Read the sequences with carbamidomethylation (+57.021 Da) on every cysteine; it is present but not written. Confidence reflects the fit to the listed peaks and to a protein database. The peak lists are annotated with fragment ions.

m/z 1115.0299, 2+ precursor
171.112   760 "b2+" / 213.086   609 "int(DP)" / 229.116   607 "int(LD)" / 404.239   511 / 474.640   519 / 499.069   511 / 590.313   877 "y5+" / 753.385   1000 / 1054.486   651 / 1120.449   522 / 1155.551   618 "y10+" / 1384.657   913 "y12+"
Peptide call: GLLDPDSFTQTSDVYSENLK
Chance of being right: 90%
Mods: none
Mass error: -1.4 ppm
Matched intensity: 54%
Cleavages seen: 4 of 19
Residues whose order the peaks leave open: G1-L2, L3-F8, T9-Q10, T11-Y15, S16-K20

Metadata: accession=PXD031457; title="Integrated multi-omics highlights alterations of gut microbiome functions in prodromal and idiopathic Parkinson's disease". The sample: organism: human gut metagenome; material: feces. Proteins were subjected to digestion with trypsin. Measured on Q Exactive HF.